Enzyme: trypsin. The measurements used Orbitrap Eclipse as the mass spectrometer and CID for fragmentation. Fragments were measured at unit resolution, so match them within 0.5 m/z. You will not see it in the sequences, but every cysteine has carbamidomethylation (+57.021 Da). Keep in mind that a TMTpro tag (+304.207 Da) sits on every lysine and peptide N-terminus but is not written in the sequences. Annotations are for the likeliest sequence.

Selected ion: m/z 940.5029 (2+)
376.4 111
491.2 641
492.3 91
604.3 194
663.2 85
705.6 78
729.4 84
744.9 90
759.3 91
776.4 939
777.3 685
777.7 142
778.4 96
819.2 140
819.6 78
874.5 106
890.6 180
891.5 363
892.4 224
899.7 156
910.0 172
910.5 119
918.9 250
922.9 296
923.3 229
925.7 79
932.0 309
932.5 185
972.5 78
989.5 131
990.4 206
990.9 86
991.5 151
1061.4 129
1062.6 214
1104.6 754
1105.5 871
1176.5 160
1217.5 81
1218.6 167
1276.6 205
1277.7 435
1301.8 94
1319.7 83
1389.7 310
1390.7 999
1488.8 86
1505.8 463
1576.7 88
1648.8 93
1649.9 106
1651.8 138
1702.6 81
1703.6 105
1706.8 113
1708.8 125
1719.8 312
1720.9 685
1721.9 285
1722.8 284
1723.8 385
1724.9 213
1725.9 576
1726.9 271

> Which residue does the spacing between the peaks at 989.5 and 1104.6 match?
They sit 115.1 apart, and that matches aspartate (D) (residue mass 115.0).

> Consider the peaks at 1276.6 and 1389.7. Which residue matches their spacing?
Spacing 113.1 -> leucine or isoleucine (L/I), residue mass 113.1.

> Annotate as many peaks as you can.
- y_7, 663.2
- y_8 +L, 776.4
- y_9 +D, 891.5
- y_10 +V, 990.4
- y_11 +A, 1061.4
- y_13 +TN, 1276.6
- y_14 +L, 1389.7
- b_2 +AD, 491.2
- b_3 +L, 604.3
- b_4 +T, 705.6
- b_5 +N, 819.6
- b_6 +A, 890.6
- b_7 +V, 989.5
- b_8 +D, 1104.6
- b_9 +L, 1217.5
- y_9-17, 874.5
- b_2 isotope, 492.3
- y_9 isotope, 892.4

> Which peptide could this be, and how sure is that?
1. ADLTNAVDLTGGTATR (confident)

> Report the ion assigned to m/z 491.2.
The annotation at m/z 491.2 is b_2, which stands for the first 2 residues (AD), charge 1+.

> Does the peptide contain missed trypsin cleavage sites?
None.